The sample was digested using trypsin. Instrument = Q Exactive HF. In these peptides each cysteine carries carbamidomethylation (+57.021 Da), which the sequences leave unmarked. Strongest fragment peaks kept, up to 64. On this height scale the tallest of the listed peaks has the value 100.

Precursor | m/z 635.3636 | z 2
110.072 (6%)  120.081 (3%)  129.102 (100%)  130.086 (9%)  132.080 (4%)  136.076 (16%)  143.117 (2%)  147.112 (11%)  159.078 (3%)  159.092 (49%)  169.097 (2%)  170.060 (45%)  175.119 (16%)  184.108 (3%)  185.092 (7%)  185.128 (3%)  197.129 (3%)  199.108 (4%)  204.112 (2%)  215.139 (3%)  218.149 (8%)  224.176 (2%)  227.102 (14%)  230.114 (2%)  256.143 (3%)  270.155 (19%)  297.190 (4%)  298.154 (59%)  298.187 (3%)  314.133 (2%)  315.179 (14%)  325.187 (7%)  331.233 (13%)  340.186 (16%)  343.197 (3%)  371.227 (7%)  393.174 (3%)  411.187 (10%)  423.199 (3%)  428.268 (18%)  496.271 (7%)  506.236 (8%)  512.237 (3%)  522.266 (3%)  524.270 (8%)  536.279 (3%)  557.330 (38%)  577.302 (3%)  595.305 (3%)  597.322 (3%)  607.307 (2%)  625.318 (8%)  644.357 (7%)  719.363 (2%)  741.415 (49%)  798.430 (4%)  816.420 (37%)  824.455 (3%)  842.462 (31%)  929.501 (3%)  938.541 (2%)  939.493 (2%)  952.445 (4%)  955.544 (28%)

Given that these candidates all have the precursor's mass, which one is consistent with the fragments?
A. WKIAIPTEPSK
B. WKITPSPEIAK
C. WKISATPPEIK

Option B: WKITPSPEIAK.

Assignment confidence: 0.99
Marked peaks: 147.112 is y1 +K, 218.149 is y2 +A, 331.233 is y3 +I, 557.330 is y5 +PE, 644.357 is y6 +S, 741.415 is y7 +P, 842.462 is y8 +T, 955.544 is y9 +I, 315.179 is b2 +WK, 428.268 is b3 +I, 939.493 is b8, 129.102 is y1-H2O, 130.086 is y1-NH3, 824.455 is y8-H2O, 298.154 is b2-NH3, 185.092 is internal PS, 185.128 is internal IA, 197.129 is internal IT-H2O, 199.108 is internal TP, 215.139 is internal IT, 227.102 is internal PE, 314.133 is internal SPE, 340.186 is internal PEI, 411.187 is internal PSPE, 524.270 is internal PSPEI, 595.305 is internal PSPEIA, 159.092 is Imm-W